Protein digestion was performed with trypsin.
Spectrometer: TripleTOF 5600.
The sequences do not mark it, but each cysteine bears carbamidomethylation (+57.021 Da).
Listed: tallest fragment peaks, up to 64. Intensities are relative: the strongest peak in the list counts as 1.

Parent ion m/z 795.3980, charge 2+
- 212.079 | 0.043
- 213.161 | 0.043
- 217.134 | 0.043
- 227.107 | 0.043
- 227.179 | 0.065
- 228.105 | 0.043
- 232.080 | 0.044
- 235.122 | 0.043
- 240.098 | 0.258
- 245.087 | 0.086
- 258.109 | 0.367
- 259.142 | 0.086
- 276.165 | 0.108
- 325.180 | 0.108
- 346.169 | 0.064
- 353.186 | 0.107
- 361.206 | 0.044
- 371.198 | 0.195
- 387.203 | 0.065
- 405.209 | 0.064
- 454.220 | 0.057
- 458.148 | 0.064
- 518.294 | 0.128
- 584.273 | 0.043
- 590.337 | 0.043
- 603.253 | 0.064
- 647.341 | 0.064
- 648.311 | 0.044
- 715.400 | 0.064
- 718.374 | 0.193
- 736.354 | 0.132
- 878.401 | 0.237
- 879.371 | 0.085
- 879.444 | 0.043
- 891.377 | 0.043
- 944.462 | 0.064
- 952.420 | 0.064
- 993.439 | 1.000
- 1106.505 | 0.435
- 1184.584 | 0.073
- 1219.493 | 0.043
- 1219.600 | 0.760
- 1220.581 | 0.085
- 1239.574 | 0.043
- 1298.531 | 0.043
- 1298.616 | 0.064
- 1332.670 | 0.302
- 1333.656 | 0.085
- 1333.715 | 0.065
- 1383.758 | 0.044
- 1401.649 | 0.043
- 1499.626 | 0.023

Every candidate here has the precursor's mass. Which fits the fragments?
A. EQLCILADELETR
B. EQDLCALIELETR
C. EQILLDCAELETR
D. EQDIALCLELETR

Answer: C

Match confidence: very strong
Fragment annotation:
276.165 → y2+
405.209 → y3+
518.294 → y4+
647.341 → y5+
718.374 → y6+
878.401 → y7+
993.439 → y8+
1106.505 → y9+
1219.600 → y10+
1332.670 → y11+
258.109 → b2+
371.198 → b3+
259.142 → y2-NH3+
387.203 → y3-H2O+
240.098 → b2-H2O+
353.186 → b3-H2O+